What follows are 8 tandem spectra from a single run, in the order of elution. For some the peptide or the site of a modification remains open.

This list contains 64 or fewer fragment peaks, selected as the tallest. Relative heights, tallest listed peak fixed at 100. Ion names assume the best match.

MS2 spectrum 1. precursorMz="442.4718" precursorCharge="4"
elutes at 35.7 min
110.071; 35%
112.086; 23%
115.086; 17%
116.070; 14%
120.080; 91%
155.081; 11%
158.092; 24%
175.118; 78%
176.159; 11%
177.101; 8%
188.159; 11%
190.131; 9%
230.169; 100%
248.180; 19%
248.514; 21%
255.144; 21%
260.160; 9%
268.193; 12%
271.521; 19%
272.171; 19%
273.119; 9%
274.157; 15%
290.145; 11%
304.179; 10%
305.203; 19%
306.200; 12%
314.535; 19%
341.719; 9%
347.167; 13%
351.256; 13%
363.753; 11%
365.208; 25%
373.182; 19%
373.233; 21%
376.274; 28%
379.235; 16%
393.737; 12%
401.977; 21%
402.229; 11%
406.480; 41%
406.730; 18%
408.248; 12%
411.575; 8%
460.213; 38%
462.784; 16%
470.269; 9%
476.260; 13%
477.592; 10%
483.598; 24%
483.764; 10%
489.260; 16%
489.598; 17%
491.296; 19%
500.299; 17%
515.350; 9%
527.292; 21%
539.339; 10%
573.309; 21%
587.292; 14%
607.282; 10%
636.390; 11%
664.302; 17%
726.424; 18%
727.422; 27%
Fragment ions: no ion series assigned
Peptide candidates: unassigned
Neutral mass: 1765.858 Da

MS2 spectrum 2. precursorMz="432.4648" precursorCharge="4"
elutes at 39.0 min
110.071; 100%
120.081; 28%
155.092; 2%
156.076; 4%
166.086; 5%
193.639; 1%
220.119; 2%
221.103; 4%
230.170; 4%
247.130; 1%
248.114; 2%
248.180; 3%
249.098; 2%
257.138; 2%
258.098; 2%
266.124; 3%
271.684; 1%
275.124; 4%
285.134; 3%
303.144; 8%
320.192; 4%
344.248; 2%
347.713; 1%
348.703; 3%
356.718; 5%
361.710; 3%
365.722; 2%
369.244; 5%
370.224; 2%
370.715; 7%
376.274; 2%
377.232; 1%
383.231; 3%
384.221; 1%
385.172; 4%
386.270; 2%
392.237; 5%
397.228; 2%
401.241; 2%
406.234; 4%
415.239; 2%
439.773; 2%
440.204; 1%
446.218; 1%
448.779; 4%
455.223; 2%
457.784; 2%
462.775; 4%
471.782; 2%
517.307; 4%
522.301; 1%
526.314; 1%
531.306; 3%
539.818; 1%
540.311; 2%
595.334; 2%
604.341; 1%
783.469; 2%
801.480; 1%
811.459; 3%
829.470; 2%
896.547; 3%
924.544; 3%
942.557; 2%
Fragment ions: y1+ at 166.086 | y2+ at 303.144 | y3+ at 440.204 | b1+ at 386.270 | b1++ at 193.639 | b6++ at 455.223 | y2-H2O+ at 285.134 | b4-H3PO4++ at 320.192 | b5-H3PO4++ at 370.715 | b6-H3PO4+ at 811.459 | b6-H3PO4++ at 406.234 | b6-H2O++ at 446.218 | b7-H3PO4+ at 924.544 | b7-H3PO4++ at 462.775 | b8-H3PO4++ at 531.306 | b9-H3PO4++ at 595.334 | int HH-CO at 247.130 | int HQ at 266.124 | int HH at 275.124 | Imm-H at 110.071 | Imm-F at 120.081 | whole tag at 230.170
Peptide candidates: {"[TMT6plex]-RPSS[Phospho]TALHQHHF": 0.55, "[TMT6plex]-RPS[Phospho]STALHQHHF": 0.40}
Source protein: LIM domain-containing protein 1 (LIMD1, Q9UGP4); Neutral mass: 1725.830 Da

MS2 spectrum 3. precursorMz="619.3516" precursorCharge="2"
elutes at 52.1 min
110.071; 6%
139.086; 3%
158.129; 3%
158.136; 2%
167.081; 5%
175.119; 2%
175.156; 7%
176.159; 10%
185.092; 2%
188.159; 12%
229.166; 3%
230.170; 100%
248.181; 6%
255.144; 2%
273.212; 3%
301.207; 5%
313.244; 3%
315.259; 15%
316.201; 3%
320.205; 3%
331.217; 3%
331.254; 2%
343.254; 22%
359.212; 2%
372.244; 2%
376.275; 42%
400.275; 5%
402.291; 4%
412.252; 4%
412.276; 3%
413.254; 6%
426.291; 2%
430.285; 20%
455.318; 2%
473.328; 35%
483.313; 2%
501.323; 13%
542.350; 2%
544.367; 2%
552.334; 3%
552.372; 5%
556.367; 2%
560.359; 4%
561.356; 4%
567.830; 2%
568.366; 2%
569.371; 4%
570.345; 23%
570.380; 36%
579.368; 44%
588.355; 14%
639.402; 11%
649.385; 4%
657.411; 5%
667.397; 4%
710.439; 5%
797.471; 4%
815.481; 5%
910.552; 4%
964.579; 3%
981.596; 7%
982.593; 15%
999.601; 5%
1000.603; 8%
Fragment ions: y1+ at 376.275 | y2+ at 473.328 | y3+ at 570.380 | b1+ at 343.254 | b2+ at 430.285 | b3+ at 501.323 | y2-H2O+ at 455.318 | y3-H2O+ at 552.372 | y4-H3PO4+ at 639.402 | y4-H3PO4++ at 320.205 | y5-H3PO4+ at 710.439 | y6-H3PO4+ at 797.471 | b2-H2O+ at 412.276 | b3-H2O+ at 483.313 | b4-H3PO4+ at 570.345 | b5-H3PO4+ at 667.397 | a1+ at 315.259 | a2+ at 402.291 | whole tag at 230.170
Peptide candidates: {"[TMT6plex]-LSAS[Phospho]PPK[TMT6plex]": 0.99}
Modifications: a TMT 6/10/11-plex tag on the N-terminus, phosphorylation on S4 and a TMT 6/10/11-plex tag on K7; Explained intensity: 59%; Source protein: Ubiquitin carboxyl-terminal hydrolase 33 (USP33, Q8TEY7); Neutral mass: 1236.689 Da

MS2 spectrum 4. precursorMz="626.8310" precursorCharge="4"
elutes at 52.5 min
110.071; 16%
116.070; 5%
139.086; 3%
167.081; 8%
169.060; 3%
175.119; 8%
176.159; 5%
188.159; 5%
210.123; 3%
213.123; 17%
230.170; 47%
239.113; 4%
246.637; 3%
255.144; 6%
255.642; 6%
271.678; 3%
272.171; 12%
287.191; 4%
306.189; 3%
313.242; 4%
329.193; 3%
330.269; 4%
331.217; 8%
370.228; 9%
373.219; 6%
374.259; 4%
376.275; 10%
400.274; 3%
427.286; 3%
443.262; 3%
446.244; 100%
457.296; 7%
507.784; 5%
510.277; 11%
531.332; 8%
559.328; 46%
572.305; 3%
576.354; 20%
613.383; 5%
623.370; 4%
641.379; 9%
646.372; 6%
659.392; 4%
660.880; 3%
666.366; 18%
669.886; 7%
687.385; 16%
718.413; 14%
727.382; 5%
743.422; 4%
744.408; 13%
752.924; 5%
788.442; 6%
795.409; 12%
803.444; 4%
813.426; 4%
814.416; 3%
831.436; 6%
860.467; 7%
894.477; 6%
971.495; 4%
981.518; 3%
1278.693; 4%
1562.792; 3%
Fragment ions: y1+ at 175.119 | y2+ at 272.171 | y3+ at 373.219 | y4+ at 510.277 | y4++ at 255.642 | y6+ at 666.366 | y7+ at 795.409 | y8+ at 894.477 | y10++ at 669.886 | y11++ at 718.413 | b1+ at 331.217 | b2+ at 446.244 | b3+ at 559.328 | b4+ at 687.385 | b5+ at 744.408 | b6+ at 831.436 | y2-NH3+ at 255.144 | y4-H2O++ at 246.637 | y10-H2O++ at 660.880 | y12-H3PO4++ at 752.924 | y13-H3PO4++ at 788.442 | y15-H3PO4++ at 860.467 | b5-NH3+ at 727.382 | b6-H2O+ at 813.426 | b6-NH3+ at 814.416 | b8-H3PO4+ at 971.495 | a3+ at 531.332 | a4+ at 659.392 | a6+ at 803.444 | int HT at 239.113 | Imm-H at 110.071 | whole tag at 230.170
Peptide candidates: {"[TMT6plex]-TDLQGSAS[Phospho]PSK[TMT6plex]VEGVHTPR": 0.99}
Modifications: a TMT 6/10/11-plex tag on the N-terminus, phosphorylation on S8 and a TMT 6/10/11-plex tag on K11; Explained intensity: 70%; Source protein: Phosphofurin acidic cluster sorting protein 1 (PACS1, Q6VY07); Neutral mass: 2503.295 Da

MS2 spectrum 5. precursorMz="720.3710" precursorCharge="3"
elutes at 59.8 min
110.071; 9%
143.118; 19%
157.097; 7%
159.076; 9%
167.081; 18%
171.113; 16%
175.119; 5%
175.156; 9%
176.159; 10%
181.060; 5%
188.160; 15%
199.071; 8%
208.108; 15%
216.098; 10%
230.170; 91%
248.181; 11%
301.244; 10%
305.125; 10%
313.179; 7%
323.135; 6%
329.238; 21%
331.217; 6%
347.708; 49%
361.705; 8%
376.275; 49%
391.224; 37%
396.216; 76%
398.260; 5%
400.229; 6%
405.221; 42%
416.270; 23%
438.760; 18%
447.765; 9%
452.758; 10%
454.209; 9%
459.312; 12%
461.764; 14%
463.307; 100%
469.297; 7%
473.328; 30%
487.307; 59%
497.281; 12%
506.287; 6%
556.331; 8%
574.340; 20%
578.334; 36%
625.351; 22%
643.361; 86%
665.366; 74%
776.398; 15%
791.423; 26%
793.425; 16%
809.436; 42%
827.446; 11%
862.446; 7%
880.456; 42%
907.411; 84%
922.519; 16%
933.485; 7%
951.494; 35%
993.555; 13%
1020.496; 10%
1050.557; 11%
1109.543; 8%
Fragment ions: y1+ at 376.275 | y2+ at 463.307 | y3+ at 578.334 | y4+ at 665.366 | y5+ at 793.425 | y6+ at 880.456 | y7+ at 951.494 | y8+ at 1050.557 | b1+ at 329.238 | b2+ at 416.270 | b3+ at 487.307 | b4+ at 574.340 | b9+ at 1109.543 | y5-NH3+ at 776.398 | y6-H2O+ at 862.446 | y7-H2O+ at 933.485 | b2-H2O+ at 398.260 | b3-H2O+ at 469.297 | b4-H2O+ at 556.331 | b5-H3PO4+ at 643.361 | b7-H3PO4+ at 827.446 | b7-H2O+ at 907.411 | b8-H2O+ at 1020.496 | a1+ at 301.244 | a3+ at 459.312 | int AV-CO at 143.118 | int SA at 159.076 | int AV at 171.113 | int SQ at 216.098 | whole tag at 230.170
Peptide candidates: {"[TMT6plex]-VSASS[Phospho]PSLAVASQSDSK[TMT6plex]": 0.98}
Modifications: a TMT 6/10/11-plex tag on the N-terminus, phosphorylation on S5 and a TMT 6/10/11-plex tag on K17; Explained intensity: 61%; Source protein: Glucocorticoid receptor (NR3C1, P04150); Neutral mass: 2158.091 Da

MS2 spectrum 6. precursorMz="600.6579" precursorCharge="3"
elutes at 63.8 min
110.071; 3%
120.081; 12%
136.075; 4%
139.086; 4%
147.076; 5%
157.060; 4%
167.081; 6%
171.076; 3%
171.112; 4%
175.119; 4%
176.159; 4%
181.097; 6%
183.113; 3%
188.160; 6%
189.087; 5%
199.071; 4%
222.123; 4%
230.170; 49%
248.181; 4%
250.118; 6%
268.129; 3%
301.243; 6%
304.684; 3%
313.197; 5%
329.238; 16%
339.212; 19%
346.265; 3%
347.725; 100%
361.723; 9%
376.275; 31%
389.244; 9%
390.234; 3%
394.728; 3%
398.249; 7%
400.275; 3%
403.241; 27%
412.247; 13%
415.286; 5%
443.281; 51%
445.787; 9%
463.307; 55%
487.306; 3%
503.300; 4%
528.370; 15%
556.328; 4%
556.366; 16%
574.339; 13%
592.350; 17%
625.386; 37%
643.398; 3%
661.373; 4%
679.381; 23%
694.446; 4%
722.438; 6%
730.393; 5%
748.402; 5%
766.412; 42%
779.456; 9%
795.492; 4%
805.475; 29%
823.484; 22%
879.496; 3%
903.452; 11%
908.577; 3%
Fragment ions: y1+ at 376.275 | y2+ at 463.307 | y3+ at 592.350 | y4+ at 679.381 | y5+ at 766.412 | y6+ at 879.496 | b1+ at 329.238 | b2+ at 443.281 | b3+ at 556.366 | y3-H2O+ at 574.339 | y4-H2O+ at 661.373 | y5-H2O+ at 748.402 | b4-H3PO4+ at 625.386 | b5-H3PO4+ at 722.438 | b6-H3PO4+ at 823.484 | b6-H2O+ at 903.452 | a1+ at 301.243 | a2+ at 415.286 | a3+ at 528.370 | whole tag at 230.170
Peptide candidates: {"[TMT6plex]-VNIS[Phospho]PTISSESK[TMT6plex]": 0.99}
Modifications: a TMT 6/10/11-plex tag on the N-terminus, phosphorylation on S4 and a TMT 6/10/11-plex tag on K12; Explained intensity: 53%; Source protein: Endonuclease 8-like 3 (NEIL3, Q8TAT5); Neutral mass: 1798.952 Da

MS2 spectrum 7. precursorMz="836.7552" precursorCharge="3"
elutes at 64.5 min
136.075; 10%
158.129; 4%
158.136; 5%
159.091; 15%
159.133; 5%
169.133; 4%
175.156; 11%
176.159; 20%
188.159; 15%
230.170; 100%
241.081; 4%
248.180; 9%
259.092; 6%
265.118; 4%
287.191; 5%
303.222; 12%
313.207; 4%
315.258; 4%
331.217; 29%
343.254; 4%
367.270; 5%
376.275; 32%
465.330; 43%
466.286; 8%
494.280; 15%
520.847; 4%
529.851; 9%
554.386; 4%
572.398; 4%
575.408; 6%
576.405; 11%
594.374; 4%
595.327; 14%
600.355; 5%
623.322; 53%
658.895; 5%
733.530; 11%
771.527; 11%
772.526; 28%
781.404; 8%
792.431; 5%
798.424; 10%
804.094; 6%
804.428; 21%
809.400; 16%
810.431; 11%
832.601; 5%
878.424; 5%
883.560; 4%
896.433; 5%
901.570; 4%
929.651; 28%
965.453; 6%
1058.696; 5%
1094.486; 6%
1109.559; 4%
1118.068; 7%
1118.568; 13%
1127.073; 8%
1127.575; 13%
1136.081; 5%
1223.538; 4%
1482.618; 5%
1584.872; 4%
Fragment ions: y1+ at 376.275 | y2+ at 733.530 | y2++ at 367.270 | y3+ at 832.601 | y4+ at 929.651 | y4++ at 465.330 | y5+ at 1058.696 | y5++ at 529.851 | y6++ at 594.374 | y7++ at 658.895 | b1+ at 331.217 | b2+ at 494.280 | b3+ at 623.322 | b4+ at 809.400 | b5+ at 896.433 | y5-H2O++ at 520.847 | b5-H2O+ at 878.424 | b6-H3PO4+ at 965.453 | b8-H3PO4+ at 1223.538 | a1+ at 303.222 | a2+ at 466.286 | a3+ at 595.327 | a4+ at 781.404 | p-H3PO4+++ at 804.094 | int EE-H2O at 241.081 | int EE at 259.092 | int PVK[TMT6plex] at 554.386 | Imm-Y at 136.075 | Imm-W at 159.091 | whole tag at 230.170
Peptide candidates: {"[TMT6plex]-TYEWSS[Phospho]EEEEPVK[TMT6plex]K[TMT6plex]": 0.90, "[TMT6plex]-TYEWS[Phospho]SEEEEPVK[TMT6plex]K[TMT6plex]": 0.10}
Modifications: a TMT 6/10/11-plex tag on the N-terminus, phosphorylation on S6, a TMT 6/10/11-plex tag on K13 and a TMT 6/10/11-plex tag on K14; Explained intensity: 63%; Source protein: Atlastin-1 (ATL1, Q8WXF7); Neutral mass: 2507.244 Da

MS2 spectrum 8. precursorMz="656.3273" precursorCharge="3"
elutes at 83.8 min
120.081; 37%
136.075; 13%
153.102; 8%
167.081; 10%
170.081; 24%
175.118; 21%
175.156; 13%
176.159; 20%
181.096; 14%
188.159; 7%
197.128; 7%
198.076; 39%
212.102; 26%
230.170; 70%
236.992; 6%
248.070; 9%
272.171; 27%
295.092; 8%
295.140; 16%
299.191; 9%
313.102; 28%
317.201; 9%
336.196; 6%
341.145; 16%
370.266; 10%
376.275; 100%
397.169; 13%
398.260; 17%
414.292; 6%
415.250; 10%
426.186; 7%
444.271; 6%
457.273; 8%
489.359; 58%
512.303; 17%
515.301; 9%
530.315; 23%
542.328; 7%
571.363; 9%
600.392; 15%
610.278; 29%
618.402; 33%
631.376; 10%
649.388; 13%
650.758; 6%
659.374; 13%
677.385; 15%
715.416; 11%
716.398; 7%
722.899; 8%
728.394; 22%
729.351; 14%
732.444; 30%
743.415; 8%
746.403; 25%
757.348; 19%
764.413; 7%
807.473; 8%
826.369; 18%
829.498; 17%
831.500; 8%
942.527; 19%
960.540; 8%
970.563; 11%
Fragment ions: y1+ at 376.275 | y2+ at 489.359 | y3+ at 618.402 | y4+ at 732.444 | y5+ at 829.498 | y5++ at 415.250 | b1+ at 397.169 | b3+ at 610.278 | b4+ at 757.348 | y3-H2O+ at 600.392 | y4-NH3+ at 715.416 | b2-H3PO4+ at 398.260 | b3-H3PO4+ at 512.303 | b4-H3PO4+ at 659.374 | b5-H3PO4+ at 746.403 | b5-H2O+ at 826.369 | a4+ at 729.351 | int PN at 212.102 | int PNE at 341.145 | Imm-F at 120.081 | whole tag at 230.170
Peptide candidates: {"[TMT6plex]-S[Phospho]VNFSLT[Phospho]PNEIK[TMT6plex]": 0.95}
Modifications: a TMT 6/10/11-plex tag on the N-terminus, phosphorylation on S1, phosphorylation on T7 and a TMT 6/10/11-plex tag on K12; Explained intensity: 53%; Source protein: Microtubule-associated protein 1B (MAP1B, P46821); Neutral mass: 1965.960 Da

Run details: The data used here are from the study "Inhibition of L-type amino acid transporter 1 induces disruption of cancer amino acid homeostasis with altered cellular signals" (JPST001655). The sample was obtained from Homo sapiens. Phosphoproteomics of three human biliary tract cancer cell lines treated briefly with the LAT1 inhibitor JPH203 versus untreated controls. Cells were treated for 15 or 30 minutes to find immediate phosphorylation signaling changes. Conditions of this sample: material: biliary tract cancer cells; strain: KKU-100; time: 30 min; extract: Fe(III)-IMAC phosphopeptide enrichment. Proteolysis: trypsin. The instrument was Q Exactive.